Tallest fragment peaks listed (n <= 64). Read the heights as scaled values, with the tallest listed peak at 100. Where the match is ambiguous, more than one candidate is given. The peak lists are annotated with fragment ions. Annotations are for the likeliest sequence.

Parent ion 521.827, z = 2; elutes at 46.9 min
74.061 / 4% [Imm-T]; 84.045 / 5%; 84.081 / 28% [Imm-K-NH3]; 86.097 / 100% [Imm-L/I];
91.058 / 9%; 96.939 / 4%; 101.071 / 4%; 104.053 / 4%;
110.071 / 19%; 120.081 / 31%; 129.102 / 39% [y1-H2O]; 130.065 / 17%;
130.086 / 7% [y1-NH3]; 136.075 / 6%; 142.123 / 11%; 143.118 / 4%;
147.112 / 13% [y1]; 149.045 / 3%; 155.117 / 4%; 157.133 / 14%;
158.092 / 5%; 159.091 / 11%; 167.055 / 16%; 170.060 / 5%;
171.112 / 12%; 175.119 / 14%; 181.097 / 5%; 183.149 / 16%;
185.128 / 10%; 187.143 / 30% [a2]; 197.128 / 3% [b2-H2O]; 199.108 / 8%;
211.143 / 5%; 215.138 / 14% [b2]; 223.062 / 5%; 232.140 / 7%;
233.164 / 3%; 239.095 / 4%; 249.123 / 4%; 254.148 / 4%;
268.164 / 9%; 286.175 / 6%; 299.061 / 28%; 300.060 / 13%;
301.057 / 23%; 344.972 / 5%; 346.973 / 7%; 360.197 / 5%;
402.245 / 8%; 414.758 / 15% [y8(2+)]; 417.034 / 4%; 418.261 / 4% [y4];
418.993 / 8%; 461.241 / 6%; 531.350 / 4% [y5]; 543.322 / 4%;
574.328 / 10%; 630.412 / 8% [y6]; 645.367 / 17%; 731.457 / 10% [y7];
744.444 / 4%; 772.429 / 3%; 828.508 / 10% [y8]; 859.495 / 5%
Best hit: ITPTVLGTIK
Confidence: very high, 99%
PTMs: none
Formula: C48H87N11O14
Calculated monoisotopic mass: 1041.6434 Da
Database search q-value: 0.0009
Observed mass: 1041.639 Da
Order not shown by the fragments: I1-T2, G7-I9
Likely interfering peptide: ALTIALTGAGR (2+), giving y1 at 175.119; b2 at 185.128; y2 at 232.140; b3 at 286.175; y4 at 360.197; y5 at 461.241; y6 at 574.328; y9 at 859.495

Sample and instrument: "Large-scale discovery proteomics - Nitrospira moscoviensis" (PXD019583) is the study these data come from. Species of origin: Nitrospira moscoviensis. Recorded for this sample: run type: fraction series; strain: M-1; genome: NZ_CP011801.1; material: cells; medium: NOB mineral salts medium with nitrite; setting: membrane bioreactor, steady state; extract: soluble protein fraction, high pH reversed-phase fractionated; fraction: high pH fraction 6. The peptides come from proteins digested with trypsin. Measurements were performed with Q Exactive as the instrument.